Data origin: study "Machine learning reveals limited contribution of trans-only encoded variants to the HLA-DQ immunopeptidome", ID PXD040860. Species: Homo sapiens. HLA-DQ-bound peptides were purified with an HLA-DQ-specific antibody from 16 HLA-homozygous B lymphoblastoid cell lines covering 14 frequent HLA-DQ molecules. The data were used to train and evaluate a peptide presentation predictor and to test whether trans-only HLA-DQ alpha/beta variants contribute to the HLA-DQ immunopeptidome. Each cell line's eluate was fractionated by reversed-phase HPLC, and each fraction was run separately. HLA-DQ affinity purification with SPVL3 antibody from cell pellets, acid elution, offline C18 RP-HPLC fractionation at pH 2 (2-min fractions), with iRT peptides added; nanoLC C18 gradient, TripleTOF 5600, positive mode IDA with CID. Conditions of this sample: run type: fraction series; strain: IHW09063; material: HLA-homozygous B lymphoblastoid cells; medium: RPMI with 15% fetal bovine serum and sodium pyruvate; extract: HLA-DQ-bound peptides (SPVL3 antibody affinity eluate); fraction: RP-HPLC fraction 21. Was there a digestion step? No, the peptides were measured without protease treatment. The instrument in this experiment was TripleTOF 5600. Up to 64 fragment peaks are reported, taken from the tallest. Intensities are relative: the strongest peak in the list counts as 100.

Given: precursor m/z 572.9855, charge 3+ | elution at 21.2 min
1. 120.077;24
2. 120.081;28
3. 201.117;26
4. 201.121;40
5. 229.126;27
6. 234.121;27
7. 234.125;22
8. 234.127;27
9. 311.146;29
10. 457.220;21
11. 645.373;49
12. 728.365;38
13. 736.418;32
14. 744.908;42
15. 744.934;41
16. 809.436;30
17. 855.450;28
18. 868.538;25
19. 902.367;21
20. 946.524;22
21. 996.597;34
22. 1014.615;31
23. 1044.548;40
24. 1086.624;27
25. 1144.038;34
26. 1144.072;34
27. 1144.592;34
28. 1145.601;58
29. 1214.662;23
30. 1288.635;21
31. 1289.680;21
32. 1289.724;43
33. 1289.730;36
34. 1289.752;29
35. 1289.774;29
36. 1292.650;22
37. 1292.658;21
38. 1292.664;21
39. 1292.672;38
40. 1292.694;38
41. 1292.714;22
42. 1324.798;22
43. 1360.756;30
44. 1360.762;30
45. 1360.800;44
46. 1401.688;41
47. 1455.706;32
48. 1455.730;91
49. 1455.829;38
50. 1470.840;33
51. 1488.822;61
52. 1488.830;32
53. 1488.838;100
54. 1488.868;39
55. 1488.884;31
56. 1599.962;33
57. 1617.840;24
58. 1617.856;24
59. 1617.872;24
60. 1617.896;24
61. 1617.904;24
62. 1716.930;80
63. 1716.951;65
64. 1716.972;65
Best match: VEQAFQTIARNALKQ (probable)
Share of listed intensity explained: 26%
Bonds covered: 6 of 14
From protein: Ras-related protein Rab-7a (RAB7A, P51149)
Species: Homo sapiens
Fragment ions: immonium F 120.08 | a2 201.12 | b2 229.13 | y11^2+ 645.37 | y13-NH3^2+ 736.42 | y13^2+ 744.91 | y14^2+ 809.44 | y9-H2O 996.60 | y9 1014.62 | b10 1144.59 | y11 1289.73 | y12 1360.76 | y13-H2O 1470.84 | y13 1488.83 | y14 1617.87 | precursor 1716.93